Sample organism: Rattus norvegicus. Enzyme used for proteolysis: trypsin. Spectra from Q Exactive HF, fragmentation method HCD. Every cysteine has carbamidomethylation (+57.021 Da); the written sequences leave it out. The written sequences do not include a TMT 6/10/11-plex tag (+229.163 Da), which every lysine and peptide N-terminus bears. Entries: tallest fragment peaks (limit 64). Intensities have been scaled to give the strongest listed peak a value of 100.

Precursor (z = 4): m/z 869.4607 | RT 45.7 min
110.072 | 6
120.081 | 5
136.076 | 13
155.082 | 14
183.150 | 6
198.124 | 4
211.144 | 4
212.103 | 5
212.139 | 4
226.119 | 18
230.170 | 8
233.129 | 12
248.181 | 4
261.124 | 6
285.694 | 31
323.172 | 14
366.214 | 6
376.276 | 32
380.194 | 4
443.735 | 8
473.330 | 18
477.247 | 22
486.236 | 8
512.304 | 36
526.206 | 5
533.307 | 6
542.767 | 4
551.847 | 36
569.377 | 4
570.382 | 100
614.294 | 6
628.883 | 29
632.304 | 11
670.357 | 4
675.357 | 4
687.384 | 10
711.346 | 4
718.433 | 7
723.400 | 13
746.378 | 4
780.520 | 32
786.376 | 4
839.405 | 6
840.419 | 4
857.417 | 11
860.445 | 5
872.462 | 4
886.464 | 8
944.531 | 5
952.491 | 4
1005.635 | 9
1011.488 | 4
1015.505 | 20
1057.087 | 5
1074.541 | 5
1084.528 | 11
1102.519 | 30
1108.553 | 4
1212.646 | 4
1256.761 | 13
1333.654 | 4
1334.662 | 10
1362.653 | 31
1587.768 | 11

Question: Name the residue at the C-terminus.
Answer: Lysine, written K.

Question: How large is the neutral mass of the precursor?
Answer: 3473.814 Da, calculated as (m/z − 1.00728) × 4.

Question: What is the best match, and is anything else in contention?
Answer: GPQPNYESPYPGAPTFGTQPGPPQPLPPK, probability 0.99

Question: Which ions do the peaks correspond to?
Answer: 376.276 (y1) | 473.330 (y2) | 570.382 (y3) | 285.694 (y3^2) | 780.520 (y5) | 1005.635 (y7) | 551.847 (y8^2) | 1256.761 (y10) | 628.883 (y10^2) | 944.531 (y16^2) | 1057.087 (y19^2) | 512.304 (b3) | 723.400 (b5) | 886.464 (b6) | 1015.505 (b7) | 1362.653 (b10) | 1587.768 (b13) | 1084.528 (b8-H2O) | 1334.662 (a10) | 155.082 (internal PG) | 183.150 (internal PL-CO) | 198.124 (internal PQ-CO) | 211.144 (internal PL) | 212.103 (internal PN) | 226.119 (internal PQ) | 233.129 (internal PY-CO) | 261.124 (internal PY) | 323.172 (internal PQP) | 380.194 (internal QPGP) | 477.247 (internal PGPPQ) | 486.236 (internal PYPGA) | 533.307 (internal PPQPL) | 632.304 (internal PTFGTQ) | 120.081 (imm. F) | 136.076 (imm. Y) | 230.170 (whole tag)

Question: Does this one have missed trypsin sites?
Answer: None were missed.

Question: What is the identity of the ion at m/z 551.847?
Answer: It is y8^2 at m/z 551.847: the last 8 residues (PPQPLPPK), charge 2+.

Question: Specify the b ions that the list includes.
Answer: b3, b5, b6, b7, b10 and b13.